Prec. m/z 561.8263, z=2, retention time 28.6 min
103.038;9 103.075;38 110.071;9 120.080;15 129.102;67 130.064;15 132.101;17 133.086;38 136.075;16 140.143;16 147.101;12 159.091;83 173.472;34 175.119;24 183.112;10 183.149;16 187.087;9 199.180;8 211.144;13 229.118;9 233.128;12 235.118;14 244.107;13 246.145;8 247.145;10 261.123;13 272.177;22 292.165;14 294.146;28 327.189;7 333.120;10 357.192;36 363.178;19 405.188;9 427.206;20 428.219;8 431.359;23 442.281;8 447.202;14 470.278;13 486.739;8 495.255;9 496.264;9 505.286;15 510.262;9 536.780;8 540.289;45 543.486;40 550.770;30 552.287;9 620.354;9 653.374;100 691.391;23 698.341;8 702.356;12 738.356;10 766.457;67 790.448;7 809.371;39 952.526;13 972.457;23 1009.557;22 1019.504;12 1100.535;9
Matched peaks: {"H immonium": 110.071, "W immonium": 159.091, "y1": 175.119, "y5^2": 327.189, "b3": 357.192, "y3": 427.206, "a4": 442.281, "b4": 470.278, "y8^2": 505.286, "y4": 540.289, "y5": 653.374, "y6": 766.457, "y7": 952.526, "y8": 1009.557}
Best hit: LGWILIHDR, probability 99%
Modified residues: none
Theoretical neutral mass: 1121.6346 Da
Mass error: +3.1 ppm
Matched intensity: 36%
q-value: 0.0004
From protein: Tyrosine aminotransferase (Tat, Q8QZR1)
Measured neutral mass: 1121.638 Da
Residues whose order the peaks leave open: H7-D8

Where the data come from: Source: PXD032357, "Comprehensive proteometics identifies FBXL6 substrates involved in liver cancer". Taxonomy: Mus musculus. Experimental condition: material: liver tissue; health: normal tissue. The digest was prepared with trypsin. Precursors were fragmented using HCD; instrument: Orbitrap Fusion.